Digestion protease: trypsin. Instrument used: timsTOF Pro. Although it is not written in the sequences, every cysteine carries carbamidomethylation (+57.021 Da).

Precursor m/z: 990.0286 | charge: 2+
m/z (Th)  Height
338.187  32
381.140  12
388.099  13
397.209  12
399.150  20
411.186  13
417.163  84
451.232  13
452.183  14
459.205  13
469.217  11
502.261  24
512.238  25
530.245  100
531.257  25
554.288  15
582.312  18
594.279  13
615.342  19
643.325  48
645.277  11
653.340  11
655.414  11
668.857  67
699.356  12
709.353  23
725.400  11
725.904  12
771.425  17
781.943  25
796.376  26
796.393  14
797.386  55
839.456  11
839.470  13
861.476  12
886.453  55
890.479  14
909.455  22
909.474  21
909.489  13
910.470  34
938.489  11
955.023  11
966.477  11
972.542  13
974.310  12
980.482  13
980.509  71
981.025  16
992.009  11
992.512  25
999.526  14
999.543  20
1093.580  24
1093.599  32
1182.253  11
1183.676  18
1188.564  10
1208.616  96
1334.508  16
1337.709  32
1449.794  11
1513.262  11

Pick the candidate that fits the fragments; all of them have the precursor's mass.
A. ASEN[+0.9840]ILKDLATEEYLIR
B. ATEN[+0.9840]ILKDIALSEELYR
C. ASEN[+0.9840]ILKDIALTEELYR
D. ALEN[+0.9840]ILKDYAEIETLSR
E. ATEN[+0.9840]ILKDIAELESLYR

The answer is ATEN[+0.9840]ILKDIALSEELYR, option B.

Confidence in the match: 99%
Fragment annotation: {"y2": 338.187, "b4-H2O": 399.150, "b4": 417.163, "internal-TEN[+0.9840]I": 459.205, "b5-H2O": 512.238, "b5": 530.245, "b6": 643.325, "y11^2+": 668.857, "y5": 709.353, "y12^2+": 725.400, "y12^2+ 13C": 725.904, "b7": 771.425, "y13^2+": 781.943, "y6": 796.376, "y14^2+": 839.456, "b8": 886.453, "y7": 909.474, "y8": 980.509, "precursor-H2O^2+": 981.025, "b9": 999.543, "y9": 1093.580, "b11": 1183.676, "y10": 1208.616, "y12": 1449.794}